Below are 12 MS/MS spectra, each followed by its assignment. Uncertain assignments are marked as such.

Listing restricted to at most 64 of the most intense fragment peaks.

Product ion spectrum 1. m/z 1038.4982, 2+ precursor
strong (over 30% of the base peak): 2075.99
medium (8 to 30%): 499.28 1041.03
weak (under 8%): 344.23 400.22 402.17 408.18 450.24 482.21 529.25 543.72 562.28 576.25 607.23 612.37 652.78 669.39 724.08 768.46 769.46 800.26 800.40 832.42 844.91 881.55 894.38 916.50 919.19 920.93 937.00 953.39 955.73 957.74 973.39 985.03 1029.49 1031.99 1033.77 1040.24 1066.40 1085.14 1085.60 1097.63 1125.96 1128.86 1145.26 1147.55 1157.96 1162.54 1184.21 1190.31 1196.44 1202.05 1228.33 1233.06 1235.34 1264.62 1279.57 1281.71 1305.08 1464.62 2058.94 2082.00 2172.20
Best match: TGLQVIGVIENM(+15.99)SGFTC(+57.02)PH (highly likely)
Formula: C89H142N24O29S2; Source protein: Cytosolic Fe-S cluster assembly factor NUBP2 (Nubp2, Q9R061)
Labelled peaks: 400.22 = b4, 499.28 = b5, 612.37 = b6, 669.39 = b7, 768.46 = b8, 881.55 = b9, 1029.49 = precursor-H2O++, 1066.40 = y9, 1464.62 = y13, 2075.99 = precursor

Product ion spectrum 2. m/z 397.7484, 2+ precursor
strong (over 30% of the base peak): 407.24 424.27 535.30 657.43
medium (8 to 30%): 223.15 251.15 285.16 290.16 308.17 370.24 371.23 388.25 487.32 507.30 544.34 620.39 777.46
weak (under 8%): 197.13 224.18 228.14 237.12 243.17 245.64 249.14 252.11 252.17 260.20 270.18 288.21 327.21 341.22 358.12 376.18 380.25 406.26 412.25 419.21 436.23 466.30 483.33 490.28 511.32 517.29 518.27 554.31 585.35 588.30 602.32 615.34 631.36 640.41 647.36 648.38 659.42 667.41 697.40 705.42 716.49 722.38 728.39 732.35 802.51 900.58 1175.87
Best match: HLGVQIK (almost certain)
Formula: C36H63N11O9; Source protein: Dolichyl-diphosphooligosaccharide--protein glycosyltransferase subunit 1 (Rpn1, Q91YQ5)
Labelled peaks: 223.15 = a2, 228.14 = int VQ, 243.17 = y2-NH3, 251.15 = b2, 260.20 = y2, 285.16 = int GVQ, 290.16 = b3-H2O, 308.17 = b3, 370.24 = y3-H2O, 371.23 = y3-NH3, 388.25 = y3, 407.24 = b4, 487.32 = y4, 507.30 = a5, 517.29 = b5-H2O, 518.27 = b5-NH3, 535.30 = b5, 544.34 = y5, 620.39 = a6, 631.36 = b6-NH3, 640.41 = y6-NH3, 648.38 = b6, 657.43 = y6

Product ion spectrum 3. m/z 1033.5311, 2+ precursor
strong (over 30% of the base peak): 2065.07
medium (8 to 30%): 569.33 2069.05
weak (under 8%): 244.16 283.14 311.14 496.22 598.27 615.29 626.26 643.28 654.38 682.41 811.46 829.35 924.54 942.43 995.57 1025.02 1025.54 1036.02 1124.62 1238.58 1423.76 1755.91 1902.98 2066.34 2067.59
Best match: YFGQFGEIEAIELPIDPK (almost certain)
Formula: C98H144N20O29; Source protein: Heterogeneous nuclear ribonucleoprotein A/B (Hnrnpab, Q99020)
Labelled peaks: 244.16 = y2, 283.14 = a2, 311.14 = b2, 496.22 = b4, 569.33 = y5, 615.29 = a5, 626.26 = b5-NH3, 643.28 = b5, 682.41 = y6, 811.46 = y7, 829.35 = b7, 924.54 = y8, 942.43 = b8, 995.57 = y9, 1025.02 = precursor-NH3++, 1124.62 = y10, 1238.58 = b11-NH3, 1423.76 = y13, 1755.91 = y16, 1902.98 = y17

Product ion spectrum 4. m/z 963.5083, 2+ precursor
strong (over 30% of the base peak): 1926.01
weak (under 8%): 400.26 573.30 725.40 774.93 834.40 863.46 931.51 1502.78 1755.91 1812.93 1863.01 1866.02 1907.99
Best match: LGSGIYSSSVLHGM(+15.99)VFKK (about even)
Labelled peaks: 573.30 = b6-H2O, 725.40 = y6, 834.40 = b9-H2O, 931.51 = precursor-CH4SO++, 1755.91 = y16, 1812.93 = y17, 1926.01 = precursor

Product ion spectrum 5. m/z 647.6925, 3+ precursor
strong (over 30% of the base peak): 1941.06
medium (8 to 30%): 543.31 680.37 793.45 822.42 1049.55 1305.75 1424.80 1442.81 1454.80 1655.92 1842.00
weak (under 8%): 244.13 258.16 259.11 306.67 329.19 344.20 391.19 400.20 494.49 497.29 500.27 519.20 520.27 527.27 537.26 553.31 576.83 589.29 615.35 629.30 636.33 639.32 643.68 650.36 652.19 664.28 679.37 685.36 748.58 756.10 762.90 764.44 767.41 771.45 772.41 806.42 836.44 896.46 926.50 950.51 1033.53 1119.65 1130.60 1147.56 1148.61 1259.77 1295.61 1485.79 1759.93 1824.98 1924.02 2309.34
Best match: VWNVHSVLNVLHSLVD(-18.01)K (more likely than not); or VWNVHSVLNVLHS(-18.01)LVDK (less likely)
The peaks do not settle the modification site.
Source protein: Eukaryotic translation initiation factor 3 subunit L (Eif3l, Q8QZY1)
Labelled peaks, assuming the first: 244.13 = y2, 258.16 = a2, 400.20 = b3, 537.26 = int WNVH, 543.31 = y5, 636.33 = b5, 680.37 = y6, 771.45 = y14++, 793.45 = y7, 822.42 = b7, 1049.55 = b9, 1119.65 = y10, 1130.60 = b10-H2O, 1148.61 = b10, 1305.75 = y12, 1424.80 = y13-H2O, 1442.81 = y13, 1485.79 = b13, 1655.92 = y15, 1824.98 = y16-NH3, 1842.00 = y16, 1941.06 = precursor

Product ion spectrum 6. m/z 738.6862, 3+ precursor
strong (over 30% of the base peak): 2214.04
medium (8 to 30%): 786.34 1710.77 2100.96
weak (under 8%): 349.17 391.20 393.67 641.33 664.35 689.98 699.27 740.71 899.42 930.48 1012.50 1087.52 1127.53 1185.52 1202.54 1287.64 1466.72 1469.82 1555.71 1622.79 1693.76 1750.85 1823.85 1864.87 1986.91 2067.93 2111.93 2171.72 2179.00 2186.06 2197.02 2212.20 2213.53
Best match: LNYIHW(+31.99)VEDLIGHQDSDK (highly likely)
Formula: C98H144N26O33; Source protein: RNA N(6)-adenosine-methyltransferase METTL16 (Mettl16, Q9CQG2)
Labelled peaks: 349.17 = y3, 391.20 = b3, 393.67 = y7++, 641.33 = b5, 786.34 = y7, 899.42 = y8, 1012.50 = y9, 1087.52 = b8, 1127.53 = y10, 1185.52 = b9-NH3, 1202.54 = b9, 1555.71 = y13-H2O, 1622.79 = b13, 1710.77 = y14, 1750.85 = b14, 1823.85 = y15, 1986.91 = y16, 2067.93 = b17, 2100.96 = y17, 2214.04 = precursor

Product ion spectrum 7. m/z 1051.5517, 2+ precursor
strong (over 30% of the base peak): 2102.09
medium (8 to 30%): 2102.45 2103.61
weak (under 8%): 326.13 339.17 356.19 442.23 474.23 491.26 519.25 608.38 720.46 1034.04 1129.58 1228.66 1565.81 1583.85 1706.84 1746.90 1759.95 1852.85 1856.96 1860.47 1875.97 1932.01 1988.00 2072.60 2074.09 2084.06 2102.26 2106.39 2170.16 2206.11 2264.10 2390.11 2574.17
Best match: LNQYPDFNNYLIFVLTK (about even)
Labelled peaks: 339.17 = b3-NH3, 356.19 = b3, 491.26 = a4, 519.25 = b4, 720.46 = y6, 1583.85 = y13, 1746.90 = y14, 1856.96 = y15-H2O, 2102.09 = precursor

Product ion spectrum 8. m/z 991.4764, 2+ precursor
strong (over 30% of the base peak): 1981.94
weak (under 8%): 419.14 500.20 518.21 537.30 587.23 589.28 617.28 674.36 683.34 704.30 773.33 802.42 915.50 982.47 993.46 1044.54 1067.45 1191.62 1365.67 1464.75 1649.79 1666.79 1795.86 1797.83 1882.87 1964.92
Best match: VSESDVSSFEIQHSGFVK (almost certain)
Formula: C87H132N22O31; Source protein: E3 ubiquitin-protein ligase TRIP12 (Trip12, G5E870)
Labelled peaks: 419.14 = int SESD, 500.20 = b5-H2O, 518.21 = b5, 537.30 = y5, 589.28 = a6, 617.28 = b6, 674.36 = y6, 683.34 = y12++, 704.30 = b7, 773.33 = b8-H2O, 802.42 = y7, 915.50 = y8, 982.47 = precursor-H2O++, 1044.54 = y9, 1067.45 = b10, 1191.62 = y10, 1365.67 = y12, 1464.75 = y13, 1649.79 = y15-NH3, 1666.79 = y15, 1795.86 = y16, 1882.87 = y17, 1981.94 = precursor

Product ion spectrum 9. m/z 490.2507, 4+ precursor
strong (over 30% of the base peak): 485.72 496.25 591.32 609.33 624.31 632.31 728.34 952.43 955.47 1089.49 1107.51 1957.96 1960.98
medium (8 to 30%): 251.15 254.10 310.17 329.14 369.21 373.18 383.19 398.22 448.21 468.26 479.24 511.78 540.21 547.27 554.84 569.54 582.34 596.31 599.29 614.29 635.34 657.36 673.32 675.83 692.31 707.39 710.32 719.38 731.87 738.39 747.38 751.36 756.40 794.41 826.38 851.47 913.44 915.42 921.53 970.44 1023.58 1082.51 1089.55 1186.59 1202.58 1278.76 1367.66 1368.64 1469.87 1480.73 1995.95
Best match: not identified

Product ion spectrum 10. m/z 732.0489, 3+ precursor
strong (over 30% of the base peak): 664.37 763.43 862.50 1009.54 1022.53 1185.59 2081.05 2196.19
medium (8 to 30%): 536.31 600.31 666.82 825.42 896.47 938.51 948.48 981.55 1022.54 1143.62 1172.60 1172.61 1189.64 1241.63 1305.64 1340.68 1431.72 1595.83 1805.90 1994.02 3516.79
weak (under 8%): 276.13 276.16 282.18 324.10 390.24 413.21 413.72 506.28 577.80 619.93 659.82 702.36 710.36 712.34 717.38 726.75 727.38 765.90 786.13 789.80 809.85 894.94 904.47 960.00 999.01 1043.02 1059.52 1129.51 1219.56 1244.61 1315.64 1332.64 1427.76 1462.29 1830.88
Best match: LSVYHPQLAYC(+57.02)VVQFLEK (almost certain)
Formula: C103H156N24O27S
Labelled peaks: 276.13 = int QF, 276.16 = y2, 282.18 = b3-H2O, 324.10 = int YC(+57.02), 413.21 = b7++, 536.31 = y4, 577.80 = b10-H2O++, 600.31 = b5, 664.37 = y5, 666.82 = b11++, 763.43 = y6, 765.90 = b13++, 825.42 = b7, 862.50 = y7, 894.94 = b15-NH3++, 938.51 = b8, 960.00 = b16++, 981.55 = a9, 1009.54 = b9, 1022.54 = y8, 1172.61 = b10, 1185.59 = y9, 1332.64 = b11, 1431.72 = b12, 1805.90 = b15, 1994.02 = y16, 2081.05 = y17

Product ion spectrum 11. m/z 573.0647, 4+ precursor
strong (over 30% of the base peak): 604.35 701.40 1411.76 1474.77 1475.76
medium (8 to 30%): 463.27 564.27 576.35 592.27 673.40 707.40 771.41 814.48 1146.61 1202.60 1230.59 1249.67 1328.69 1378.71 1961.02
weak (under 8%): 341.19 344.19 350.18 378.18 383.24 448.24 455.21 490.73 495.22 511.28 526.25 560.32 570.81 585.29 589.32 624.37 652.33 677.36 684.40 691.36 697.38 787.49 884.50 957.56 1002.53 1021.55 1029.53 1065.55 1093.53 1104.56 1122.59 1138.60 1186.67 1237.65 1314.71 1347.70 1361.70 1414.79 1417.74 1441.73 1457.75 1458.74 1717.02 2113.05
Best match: LFT(-18.01)FLPLPEIDHIM(+15.99)QLHVK (highly likely)
Formula: C110H169N25O26S; Source protein: Tyrosine--tRNA ligase, mitochondrial (Yars2, Q8BYL4)
Labelled peaks: 344.19 = b3, 378.18 = int FT(-18.01)F, 383.24 = y3, 455.21 = int PEID, 495.22 = int EIDH, 511.28 = y8++, 576.35 = a5, 592.27 = int PEIDH, 604.35 = b5, 624.37 = y5, 673.40 = a6, 701.40 = b6, 771.41 = y6, 814.48 = b7, 884.50 = y7, 957.56 = y8-CH4SO, 1021.55 = y8, 1249.67 = y10, 1314.71 = y11-CH4SO, 1378.71 = y11, 1411.76 = y12-CH4SO, 1457.75 = y12-H2O, 1458.74 = y12-NH3, 1475.76 = y12

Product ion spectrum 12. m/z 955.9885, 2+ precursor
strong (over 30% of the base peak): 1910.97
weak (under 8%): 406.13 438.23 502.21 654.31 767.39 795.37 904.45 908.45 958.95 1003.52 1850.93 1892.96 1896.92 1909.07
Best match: ASNQGSLHIVHLSEGSFK (highly likely)
Formula: C83H131N25O27; Source protein: U3 small nucleolar RNA-associated protein 4 homolog (Utp4, Q8R2N2)
Labelled peaks: 438.23 = y4, 654.31 = y6, 767.39 = y7, 795.37 = b8, 904.45 = y8, 908.45 = b9, 1003.52 = y9, 1910.97 = precursor

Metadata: The analysed material came from Mus musculus. The proteins had been digested by trypsin. Data acquired on timsTOF Pro. The software merged each recognised isotope cluster into one peak at charge 1.